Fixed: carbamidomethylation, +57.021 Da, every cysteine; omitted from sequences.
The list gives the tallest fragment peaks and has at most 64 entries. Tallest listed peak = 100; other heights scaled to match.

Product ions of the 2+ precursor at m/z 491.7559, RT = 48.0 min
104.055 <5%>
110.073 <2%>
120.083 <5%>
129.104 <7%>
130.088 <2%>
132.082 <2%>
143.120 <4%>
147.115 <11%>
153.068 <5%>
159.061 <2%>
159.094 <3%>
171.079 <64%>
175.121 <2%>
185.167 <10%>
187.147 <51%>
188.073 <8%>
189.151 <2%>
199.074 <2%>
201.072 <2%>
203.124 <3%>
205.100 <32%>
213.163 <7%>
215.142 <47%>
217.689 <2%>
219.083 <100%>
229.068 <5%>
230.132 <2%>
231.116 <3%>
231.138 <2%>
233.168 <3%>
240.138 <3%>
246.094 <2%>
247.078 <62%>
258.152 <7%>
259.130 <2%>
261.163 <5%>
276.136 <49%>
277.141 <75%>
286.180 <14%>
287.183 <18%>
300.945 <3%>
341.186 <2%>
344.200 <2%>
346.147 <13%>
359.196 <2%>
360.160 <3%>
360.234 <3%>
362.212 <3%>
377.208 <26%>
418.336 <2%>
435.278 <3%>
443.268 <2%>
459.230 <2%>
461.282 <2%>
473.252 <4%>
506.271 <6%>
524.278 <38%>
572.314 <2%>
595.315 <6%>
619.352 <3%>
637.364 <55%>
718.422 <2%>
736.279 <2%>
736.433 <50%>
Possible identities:
1. DMVIFTEK (very strong, 99%)
Elemental formula: C44H71N9O14S
Calculated mass: 981.4841 Da
Mass error: +13.3 ppm
Cleavages seen: 5 of 7
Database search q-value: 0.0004
From protein: PH domain-containing protein (RAK27_10645, A0AAW9K052)
Organism: Carnobacterium maltaromaticum
Measured neutral mass: 981.497 Da
Interpreted peaks: {"104.055": "imm M", "120.083": "imm F", "129.104": "y1-H2O+", "130.088": "y1-NH3+", "147.115": "y1+", "185.167": "VI-CO internal", "213.163": "VI internal", "219.083": "a2+", "229.068": "b2-H2O+", "233.168": "IF-CO internal", "247.078": "b2+", "258.152": "y2-H2O+", "259.130": "y2-NH3+", "261.163": "IF internal", "344.200": "IFT-H2O internal", "346.147": "b3+", "359.196": "y3-H2O+", "360.234": "VIF internal", "362.212": "IFT internal", "377.208": "y3+", "459.230": "b4+", "461.282": "VIFT internal", "506.271": "y4-H2O+", "524.278": "y4+", "619.352": "y5-H2O+", "637.364": "y5+", "718.422": "y6-H2O+", "736.433": "y6+"}

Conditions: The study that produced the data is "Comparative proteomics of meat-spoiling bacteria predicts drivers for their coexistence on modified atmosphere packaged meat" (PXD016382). Experimental condition: material: bacterial cells; medium: meat simulation medium; time: exponential growth phase. Protease: trypsin. Instrument: Q Exactive HF-X; fragmentation: HCD.